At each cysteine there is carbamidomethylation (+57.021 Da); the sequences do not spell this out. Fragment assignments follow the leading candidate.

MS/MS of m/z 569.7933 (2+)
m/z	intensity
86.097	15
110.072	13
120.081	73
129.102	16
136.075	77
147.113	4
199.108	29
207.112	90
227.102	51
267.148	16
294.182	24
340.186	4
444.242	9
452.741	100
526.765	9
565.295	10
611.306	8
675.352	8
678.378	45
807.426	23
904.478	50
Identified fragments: 147.113 is y1, 294.182 is y2, 565.295 is y5, 678.378 is y6, 807.426 is y7, 904.478 is y8, 452.741 is y8(2+), 129.102 is y1-18, 207.112 is a2, 199.108 is internal-PE-28, 227.102 is internal-PE, 340.186 is internal-PEL, 611.306 is internal-PELAAE, 86.097 is immonium L/I, 120.081 is immonium F, 136.075 is immonium Y
Top candidate: AYPELAAEFK (very strong, 99%)
Modifications: none
Molecular formula: C54H79N11O16
Precursor mass error: +1.2 ppm
Explained intensity: 92%
From protein: Transketolase (tktA, Q88D62)
Taxon: Pseudomonas putida
Measured neutral mass: 1137.572 Da
Stretches of unproven order: A1-Y2, A6-E8

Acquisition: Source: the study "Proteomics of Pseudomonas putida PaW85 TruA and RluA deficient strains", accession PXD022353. The specimen is from Pseudomonas putida KT2440. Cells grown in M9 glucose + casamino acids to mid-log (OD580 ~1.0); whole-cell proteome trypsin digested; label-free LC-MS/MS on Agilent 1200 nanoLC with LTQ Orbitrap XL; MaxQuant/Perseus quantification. Recorded for this sample: strain: PaW85 (KT2440 isogenic); material: whole cells; genotype: truA deletion; medium: M9 glucose + casamino acids; time: mid-log phase. The proteins were cleaved with trypsin. The peptides were measured on LTQ Orbitrap XL.